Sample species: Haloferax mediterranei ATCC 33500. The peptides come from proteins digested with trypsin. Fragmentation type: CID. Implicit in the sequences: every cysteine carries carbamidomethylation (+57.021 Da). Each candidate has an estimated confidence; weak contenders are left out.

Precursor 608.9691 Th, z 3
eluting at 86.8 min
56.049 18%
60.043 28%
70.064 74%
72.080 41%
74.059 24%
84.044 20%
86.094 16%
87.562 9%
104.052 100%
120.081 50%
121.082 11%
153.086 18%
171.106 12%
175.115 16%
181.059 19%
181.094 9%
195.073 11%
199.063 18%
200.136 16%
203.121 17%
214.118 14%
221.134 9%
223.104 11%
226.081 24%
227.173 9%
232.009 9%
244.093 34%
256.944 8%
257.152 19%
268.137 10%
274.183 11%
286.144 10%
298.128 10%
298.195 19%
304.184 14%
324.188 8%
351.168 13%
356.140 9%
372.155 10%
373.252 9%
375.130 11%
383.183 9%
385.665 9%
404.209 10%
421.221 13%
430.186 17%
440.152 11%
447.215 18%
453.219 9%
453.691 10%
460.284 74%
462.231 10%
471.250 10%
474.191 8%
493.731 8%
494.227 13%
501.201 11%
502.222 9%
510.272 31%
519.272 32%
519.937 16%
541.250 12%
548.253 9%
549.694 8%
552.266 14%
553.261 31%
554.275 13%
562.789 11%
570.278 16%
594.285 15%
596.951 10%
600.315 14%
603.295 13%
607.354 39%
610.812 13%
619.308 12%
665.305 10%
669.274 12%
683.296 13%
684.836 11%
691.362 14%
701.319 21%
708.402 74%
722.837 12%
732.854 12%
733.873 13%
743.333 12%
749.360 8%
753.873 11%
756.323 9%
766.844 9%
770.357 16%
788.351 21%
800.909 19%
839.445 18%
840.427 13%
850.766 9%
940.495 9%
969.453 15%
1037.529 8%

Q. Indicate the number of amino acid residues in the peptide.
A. A total of 16 residues.

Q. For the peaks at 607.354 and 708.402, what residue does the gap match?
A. Observed difference: 101.048. Matching residue: threonine (T). Residue mass: 101.048.

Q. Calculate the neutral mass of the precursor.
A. Computed: 1823.885 Da. Method: (m/z − 1.00728) × 3.

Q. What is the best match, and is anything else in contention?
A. ENVNLMSPTMTFSVVR
Estimated confidence: firm

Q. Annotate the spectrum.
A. 104.052 imm(M), 460.284 y4, 70.064 imm(P), 708.402 y6, 120.081 imm(F), 72.080 imm(V), 607.354 y5, 244.093 b2, 519.272 y9++, 553.261 b5-NH3, 510.272 y9-H2O++, 60.043 imm(S), 74.059 imm(T), 226.081 b2-H2O, 701.319 b6, 788.351 b7, 84.044 imm(E-H2O), 839.445 y7, 570.278 b5, 175.115 y1, 770.357 b7-H2O, 86.094 imm(L/I), 969.453 b9-NH3, 304.184 y5++, 552.266 b5-H2O, 691.362 y6-NH3, 214.118 int. NV, 603.295 prec-NH3+++, 554.275 y10-NH3++, 619.308 y11-H2O++, 732.854 y13-H2O++, 274.183 y2, 684.836 y12++, 562.789 y10++, 462.231 y8-NH3++, 373.252 y3, 940.495 y8, 1037.529 y9

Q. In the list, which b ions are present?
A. b2, b5, b6 and b7.

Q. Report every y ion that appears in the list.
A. y1, y2, y3, y4, y5, y6, y7, y8, y9, y10 and y12.

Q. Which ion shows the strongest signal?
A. m/z 104.052, ion imm(M), the immonium ion of methionine.

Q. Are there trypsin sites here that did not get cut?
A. No.